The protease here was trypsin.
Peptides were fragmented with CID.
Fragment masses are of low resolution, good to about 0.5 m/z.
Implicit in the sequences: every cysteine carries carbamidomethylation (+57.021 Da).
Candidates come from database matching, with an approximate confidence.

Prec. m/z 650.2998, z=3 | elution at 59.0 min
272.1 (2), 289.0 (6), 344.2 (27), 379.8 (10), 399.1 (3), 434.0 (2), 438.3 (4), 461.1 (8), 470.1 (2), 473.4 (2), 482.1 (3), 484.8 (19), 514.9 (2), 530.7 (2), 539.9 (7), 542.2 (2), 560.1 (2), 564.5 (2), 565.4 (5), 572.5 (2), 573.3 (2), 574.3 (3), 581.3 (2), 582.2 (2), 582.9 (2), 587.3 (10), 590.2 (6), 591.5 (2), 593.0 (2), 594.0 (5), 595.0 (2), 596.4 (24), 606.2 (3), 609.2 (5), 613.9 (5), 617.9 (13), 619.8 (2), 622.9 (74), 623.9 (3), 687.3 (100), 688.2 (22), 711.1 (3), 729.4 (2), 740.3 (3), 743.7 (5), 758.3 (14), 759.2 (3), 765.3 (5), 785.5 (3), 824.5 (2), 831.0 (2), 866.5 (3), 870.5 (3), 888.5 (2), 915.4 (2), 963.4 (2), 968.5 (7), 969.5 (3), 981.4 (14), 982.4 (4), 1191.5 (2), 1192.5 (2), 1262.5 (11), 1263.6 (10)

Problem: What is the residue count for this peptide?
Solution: Its length is 17 residues.

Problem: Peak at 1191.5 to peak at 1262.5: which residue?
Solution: That is a gap of 71.0, so it matches alanine (A) (residue mass 71.0).

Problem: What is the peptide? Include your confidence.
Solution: RFGSWMTDPLAPEGDNR
Confidence: high, 99%

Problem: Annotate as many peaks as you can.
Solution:
* 289.0 = y2+
* 344.2 = b3-NH3+ or y6++
* 379.8 = y7++
* 461.1 = y4+
* 484.8 = y9++
* 539.9 = b9++
* 587.3 = b10-H2O++
* 590.2 = y5+
* 593.0 = y11++
* 596.4 = b10++
* 606.2 = a5+
* 622.9 = b11-H2O++
* 687.3 = y6+
* 688.2 = y6+ iso1
* 740.3 = y7-H2O+
* 758.3 = y7+
* 759.2 = y7+ iso1
* 765.3 = b6+
* 866.5 = b7+
* 968.5 = y9+
* 969.5 = y9+ iso1
* 981.4 = b8+
* 982.4 = b8+ iso1
* 1191.5 = b10+
* 1262.5 = b11+
* 1263.6 = b11+ iso1

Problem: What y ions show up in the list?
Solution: y2, y4, y5, y6, y7, y9 and y11.

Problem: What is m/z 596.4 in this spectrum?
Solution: The identity of the m/z 596.4 peak is b10++: the first 10 residues (RFGSWMTDPL), charge 2+.

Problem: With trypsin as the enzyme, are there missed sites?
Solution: Missed cleavages: 1; C-terminal to R1.

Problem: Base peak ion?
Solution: The signal at m/z 687.3 is annotated y6+: the last 6 residues (PEGDNR), charge 1+.